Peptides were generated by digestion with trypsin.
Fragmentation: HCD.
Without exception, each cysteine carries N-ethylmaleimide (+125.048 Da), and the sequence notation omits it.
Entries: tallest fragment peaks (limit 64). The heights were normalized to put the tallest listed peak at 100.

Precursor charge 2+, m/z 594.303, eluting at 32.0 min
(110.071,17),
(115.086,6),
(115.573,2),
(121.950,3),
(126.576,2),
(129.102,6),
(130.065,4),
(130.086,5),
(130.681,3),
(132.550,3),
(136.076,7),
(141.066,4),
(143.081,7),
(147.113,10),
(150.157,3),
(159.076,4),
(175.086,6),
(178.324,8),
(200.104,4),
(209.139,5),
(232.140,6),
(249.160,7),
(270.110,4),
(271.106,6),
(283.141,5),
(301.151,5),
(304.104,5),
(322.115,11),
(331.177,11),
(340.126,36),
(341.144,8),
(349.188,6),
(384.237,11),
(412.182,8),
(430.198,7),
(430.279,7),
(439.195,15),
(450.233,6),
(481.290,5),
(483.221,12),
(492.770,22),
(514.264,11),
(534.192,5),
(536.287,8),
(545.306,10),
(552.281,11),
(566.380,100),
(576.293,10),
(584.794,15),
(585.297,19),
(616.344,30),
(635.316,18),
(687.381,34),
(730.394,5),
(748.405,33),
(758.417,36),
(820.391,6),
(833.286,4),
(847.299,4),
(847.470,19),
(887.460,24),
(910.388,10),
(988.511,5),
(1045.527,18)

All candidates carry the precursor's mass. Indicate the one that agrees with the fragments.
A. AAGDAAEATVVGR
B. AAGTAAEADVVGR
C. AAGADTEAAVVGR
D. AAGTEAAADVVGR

D; AAGTEAAADVVGR.

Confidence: firm
Peak labels: 232.140 is y2, 430.279 is y4, 545.306 is y5, 616.344 is y6, 687.381 is y7, 758.417 is y8, 887.460 is y9, 988.511 is y10, 1045.527 is y11, 143.081 is b2, 200.104 is b3, 301.151 is b4, 430.198 is b5, 514.264 is y11-18^2+, 283.141 is b4-18, 412.182 is b5-18, 483.221 is b6-18, 115.086 is a2, 585.297 is p-18^2+